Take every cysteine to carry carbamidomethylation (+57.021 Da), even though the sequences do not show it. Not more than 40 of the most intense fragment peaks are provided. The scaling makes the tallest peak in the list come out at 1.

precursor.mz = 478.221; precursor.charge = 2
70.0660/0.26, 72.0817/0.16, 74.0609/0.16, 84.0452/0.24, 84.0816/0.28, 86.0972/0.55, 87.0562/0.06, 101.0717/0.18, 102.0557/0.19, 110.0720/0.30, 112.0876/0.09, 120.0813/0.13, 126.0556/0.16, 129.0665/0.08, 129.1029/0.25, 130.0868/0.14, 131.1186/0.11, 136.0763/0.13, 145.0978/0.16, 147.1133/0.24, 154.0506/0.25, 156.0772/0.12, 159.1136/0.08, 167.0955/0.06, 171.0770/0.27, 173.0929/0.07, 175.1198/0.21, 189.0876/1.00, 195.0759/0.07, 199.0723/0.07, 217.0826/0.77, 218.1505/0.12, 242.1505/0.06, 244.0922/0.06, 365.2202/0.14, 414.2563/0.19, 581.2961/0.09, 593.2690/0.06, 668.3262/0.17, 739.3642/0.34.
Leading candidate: SEASSEFAK, very strong
Elemental formula: C40H62N10O17
Monoisotopic mass: 954.4294 Da
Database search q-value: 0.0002
Organism: Homo sapiens
Neutral mass: 954.427 Da
Explained peaks: 189.09 [a2]; 217.08 [b2]; 739.36 [y7]; 84.08 [imm(K-NH3)]; 129.10 [y1-H2O]; 147.11 [y1]; 84.05 [imm(E-H2O)]; 102.06 [imm(E)]; 668.33 [y6]; 130.09 [y1-NH3]; 365.22 [y3]; 120.08 [imm(F)]; 218.15 [y2]; 581.30 [y5]; 199.07 [b2-H2O]

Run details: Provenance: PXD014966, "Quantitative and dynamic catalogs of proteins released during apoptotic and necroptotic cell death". Sample species: Homo sapiens. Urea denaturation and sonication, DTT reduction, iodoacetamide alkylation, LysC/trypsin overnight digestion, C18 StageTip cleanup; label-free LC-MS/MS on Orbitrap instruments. Recorded for this sample: time: 1 h; method: label-free. Digestion was done with trypsin. Fragmentation: HCD.